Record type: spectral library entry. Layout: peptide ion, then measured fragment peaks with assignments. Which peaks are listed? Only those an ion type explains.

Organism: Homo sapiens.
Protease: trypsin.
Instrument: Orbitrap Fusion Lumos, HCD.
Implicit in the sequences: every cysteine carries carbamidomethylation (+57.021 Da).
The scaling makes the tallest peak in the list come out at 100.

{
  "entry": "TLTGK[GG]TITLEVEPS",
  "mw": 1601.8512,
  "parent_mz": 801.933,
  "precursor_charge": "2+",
  "moz": [187.144, 203.102, 215.138, 314.134, 615.346, 716.388, 811.465, 829.478, 1172.646, 1253.708, 1271.704, 1382.751, 1400.753],
  "intensity": [16, 100, 8, 4, 9, 9, 7, 11, 10, 6, 7, 10, 13],
  "assignment": ["a_2", "y_2", "b_2", "y_3-18", "b_5", "b_6", "b_7-18", "b_7", "b_10", "b_11-18", "b_11", "b_12-18", "b_12"]
}
ID confidence: near certain